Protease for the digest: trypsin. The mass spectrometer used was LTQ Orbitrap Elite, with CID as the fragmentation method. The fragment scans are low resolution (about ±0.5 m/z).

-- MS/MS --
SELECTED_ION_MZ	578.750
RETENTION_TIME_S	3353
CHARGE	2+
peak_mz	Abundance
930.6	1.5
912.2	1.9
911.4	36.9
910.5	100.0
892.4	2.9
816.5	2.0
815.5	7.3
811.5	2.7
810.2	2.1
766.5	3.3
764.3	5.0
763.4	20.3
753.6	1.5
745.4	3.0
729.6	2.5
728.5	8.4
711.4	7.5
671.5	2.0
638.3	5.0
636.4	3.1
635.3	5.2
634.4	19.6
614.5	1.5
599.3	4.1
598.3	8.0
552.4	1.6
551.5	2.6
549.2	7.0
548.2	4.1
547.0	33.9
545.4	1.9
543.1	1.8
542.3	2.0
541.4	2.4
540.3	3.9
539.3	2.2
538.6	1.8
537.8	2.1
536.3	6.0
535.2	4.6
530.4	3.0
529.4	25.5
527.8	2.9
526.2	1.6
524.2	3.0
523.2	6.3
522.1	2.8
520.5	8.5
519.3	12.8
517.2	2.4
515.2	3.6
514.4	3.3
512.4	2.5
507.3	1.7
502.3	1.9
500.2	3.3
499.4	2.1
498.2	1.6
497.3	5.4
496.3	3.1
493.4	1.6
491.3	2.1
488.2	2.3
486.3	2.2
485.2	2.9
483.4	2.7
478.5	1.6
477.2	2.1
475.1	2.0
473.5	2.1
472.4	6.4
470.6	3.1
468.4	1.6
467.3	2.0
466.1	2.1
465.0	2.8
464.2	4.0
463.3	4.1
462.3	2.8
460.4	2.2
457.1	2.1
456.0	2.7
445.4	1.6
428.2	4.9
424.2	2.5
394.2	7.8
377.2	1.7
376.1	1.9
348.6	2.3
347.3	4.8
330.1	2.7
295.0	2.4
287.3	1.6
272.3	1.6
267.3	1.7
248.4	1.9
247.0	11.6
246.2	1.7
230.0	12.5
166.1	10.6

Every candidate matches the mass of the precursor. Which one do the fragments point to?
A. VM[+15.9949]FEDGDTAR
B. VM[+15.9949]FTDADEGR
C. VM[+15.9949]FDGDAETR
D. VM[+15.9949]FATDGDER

Choose A, VM[+15.9949]FEDGDTAR. How many b and y ions does each candidate match? 14 for A, 7 for B, 6 for C and 7 for D.

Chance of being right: 99%
Assigned peaks:
ion	m/z
y3	347.3
y4	462.3
y5	519.3
y6	634.4
y7	763.4
y8	910.5
y9(2+)	529.4
b2	247.0
b3	394.2
b4	523.2
b5	638.3
y7-H2O	745.4
y8-H2O	892.4
y6 iso1	635.3
y7 iso1	764.3